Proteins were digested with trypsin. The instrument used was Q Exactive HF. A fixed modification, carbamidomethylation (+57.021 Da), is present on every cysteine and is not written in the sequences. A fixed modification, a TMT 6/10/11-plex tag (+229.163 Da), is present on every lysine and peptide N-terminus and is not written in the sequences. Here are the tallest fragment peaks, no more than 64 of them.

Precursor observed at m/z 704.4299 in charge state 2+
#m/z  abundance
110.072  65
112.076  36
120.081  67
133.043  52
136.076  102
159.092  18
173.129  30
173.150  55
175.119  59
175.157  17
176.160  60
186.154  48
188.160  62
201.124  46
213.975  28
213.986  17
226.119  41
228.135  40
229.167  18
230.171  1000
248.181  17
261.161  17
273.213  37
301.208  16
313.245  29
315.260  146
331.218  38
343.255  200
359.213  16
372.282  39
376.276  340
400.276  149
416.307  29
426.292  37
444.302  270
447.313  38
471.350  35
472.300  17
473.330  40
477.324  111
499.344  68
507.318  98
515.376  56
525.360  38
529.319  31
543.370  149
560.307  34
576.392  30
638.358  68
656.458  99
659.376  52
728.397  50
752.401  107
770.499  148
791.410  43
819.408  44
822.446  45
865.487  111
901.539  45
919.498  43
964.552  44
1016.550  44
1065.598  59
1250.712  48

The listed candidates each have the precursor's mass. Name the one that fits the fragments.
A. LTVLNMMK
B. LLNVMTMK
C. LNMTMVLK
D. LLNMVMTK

Answer: A
The number of matched b and y ions is 13 for A, 5 for B, 4 for C and 4 for D.

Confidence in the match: 99%
Ions assigned:
- 376.276: y1 +K
- 507.318: y2 +M
- 638.358: y3 +M
- 752.401: y4 +N
- 865.487: y5 +L
- 964.552: y6 +V
- 1065.598: y7 +T
- 343.255: b1 +L
- 444.302: b2 +T
- 543.370: b3 +V
- 656.458: b4 +L
- 770.499: b5 +N
- 901.539: b6 +M
- 426.292: b2-H2O
- 525.360: b3-H2O
- 315.260: a1
- 416.307: a2
- 515.376: a3
- 173.129: int(TV-CO)
- 201.124: int(TV)
- 228.135: int(LN)
- 230.171: intact tag